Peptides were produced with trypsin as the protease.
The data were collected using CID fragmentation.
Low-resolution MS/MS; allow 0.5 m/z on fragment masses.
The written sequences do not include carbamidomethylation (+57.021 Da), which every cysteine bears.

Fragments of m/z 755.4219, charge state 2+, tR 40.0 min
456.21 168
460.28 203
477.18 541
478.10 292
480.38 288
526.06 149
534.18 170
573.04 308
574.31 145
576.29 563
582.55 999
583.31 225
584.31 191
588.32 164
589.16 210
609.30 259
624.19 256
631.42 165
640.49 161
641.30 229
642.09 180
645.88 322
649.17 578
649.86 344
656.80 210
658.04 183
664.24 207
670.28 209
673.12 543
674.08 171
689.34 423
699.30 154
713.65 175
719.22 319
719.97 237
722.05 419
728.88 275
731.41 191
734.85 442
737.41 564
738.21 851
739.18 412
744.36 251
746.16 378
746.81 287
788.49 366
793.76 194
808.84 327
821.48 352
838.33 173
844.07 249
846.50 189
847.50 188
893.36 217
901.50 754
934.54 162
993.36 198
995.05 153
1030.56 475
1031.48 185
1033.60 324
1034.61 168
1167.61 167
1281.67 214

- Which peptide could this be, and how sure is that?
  {"TQIHEIVLVGGSTR": 0.99}

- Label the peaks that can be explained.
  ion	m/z
y9+	901.50
y6+	576.29
y5+	477.18
y10+	1030.56
y7+	689.34
parent-H2O++	746.16
y8+	788.49
b7+	821.48
b9+	1033.60
b4+	480.38
b5+	609.30
y10+ 13C	1031.48
b9+ 13C	1034.61
y11+	1167.61
b8+	934.54

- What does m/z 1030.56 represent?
  At m/z 1030.56: y10+, corresponding to the last 10 residues (EIVLVGGSTR), charge 1+.

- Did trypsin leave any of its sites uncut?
  No, none.

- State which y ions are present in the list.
  y5, y6, y7, y8, y9, y10 and y11.

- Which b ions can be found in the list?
  b4, b5, b7, b8 and b9.